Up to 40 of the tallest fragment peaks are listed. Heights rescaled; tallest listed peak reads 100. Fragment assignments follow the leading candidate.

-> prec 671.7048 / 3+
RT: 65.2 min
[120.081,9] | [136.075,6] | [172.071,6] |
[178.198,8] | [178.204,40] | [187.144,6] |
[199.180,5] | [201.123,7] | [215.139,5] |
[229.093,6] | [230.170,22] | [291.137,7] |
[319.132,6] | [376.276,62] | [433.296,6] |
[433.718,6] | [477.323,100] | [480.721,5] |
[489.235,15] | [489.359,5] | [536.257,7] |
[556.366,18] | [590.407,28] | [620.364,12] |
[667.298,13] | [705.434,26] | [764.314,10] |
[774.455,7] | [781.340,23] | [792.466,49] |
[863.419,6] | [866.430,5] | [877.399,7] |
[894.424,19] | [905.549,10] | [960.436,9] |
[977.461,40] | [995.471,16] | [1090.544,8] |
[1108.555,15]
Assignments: [(376.276, "y1"), (477.323, "y2"), (590.407, "y3"), (705.434, "y4"), (792.466, "y5"), (905.549, "y6"), (172.071, "b2"), (229.093, "b3"), (536.257, "b6"), (667.298, "b7"), (781.340, "b8"), (894.424, "b9"), (995.471, "b10"), (1108.555, "b11"), (774.455, "y5-18"), (764.314, "b8-17"), (877.399, "b9-17"), (977.461, "b10-18"), (489.235, "b10-18(2+)"), (1090.544, "b11-18"), (866.430, "a9"), (187.144, "internal-IT-28"), (201.123, "internal-LS"), (215.139, "internal-IT"), (230.170, "cleaved tag")]
Assignment: NGGLGHMNITLLSDITK[TMT6plex]
ID confidence: 0.99
Formula: C84[13C]4H150N23[15N]O27S
Monoisotopic mass: 2012.0928 Da
Precursor mass error: -0.1 ppm
Backbone bonds with an ion: 13 of 16
Precursor neutral mass: 2012.093 Da
Residues the ladder does not order: N1-G2, L4-H6

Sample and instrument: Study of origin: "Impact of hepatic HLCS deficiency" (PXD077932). Sample from Mus musculus. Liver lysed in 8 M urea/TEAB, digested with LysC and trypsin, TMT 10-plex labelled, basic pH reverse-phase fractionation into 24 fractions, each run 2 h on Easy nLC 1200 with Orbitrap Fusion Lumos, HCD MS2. The protease here was trypsin. Instrument and fragmentation method: Orbitrap Fusion Lumos, HCD.